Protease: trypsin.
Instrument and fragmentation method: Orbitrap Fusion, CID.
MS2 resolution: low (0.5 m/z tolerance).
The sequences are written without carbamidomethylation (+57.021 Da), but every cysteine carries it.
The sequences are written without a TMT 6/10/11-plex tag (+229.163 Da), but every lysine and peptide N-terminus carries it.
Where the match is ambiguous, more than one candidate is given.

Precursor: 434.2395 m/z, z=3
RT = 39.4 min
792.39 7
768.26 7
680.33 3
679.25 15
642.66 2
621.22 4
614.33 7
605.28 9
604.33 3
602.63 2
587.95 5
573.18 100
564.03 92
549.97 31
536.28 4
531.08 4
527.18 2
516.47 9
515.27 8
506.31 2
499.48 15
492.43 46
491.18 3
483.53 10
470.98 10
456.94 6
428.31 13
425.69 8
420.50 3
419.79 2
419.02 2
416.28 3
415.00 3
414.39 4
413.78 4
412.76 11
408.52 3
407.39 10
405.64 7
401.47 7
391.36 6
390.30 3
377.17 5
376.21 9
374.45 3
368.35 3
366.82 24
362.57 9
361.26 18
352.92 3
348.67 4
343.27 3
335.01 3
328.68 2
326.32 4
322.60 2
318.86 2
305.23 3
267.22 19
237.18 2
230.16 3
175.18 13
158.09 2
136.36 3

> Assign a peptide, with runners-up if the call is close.
FRYLMGER
ID confidence: 99%

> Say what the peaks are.
m/z 175.18: y1
m/z 361.26: y3
m/z 492.43: y4
m/z 605.28: y5
m/z 267.22: b2²⁺
m/z 470.98: b5²⁺
m/z 499.48: b6²⁺
m/z 564.03: b7²⁺
m/z 343.27: y3-H2O
m/z 515.27: b2-H2O
m/z 516.47: b2-NH3
m/z 428.31: precursor-H2O³⁺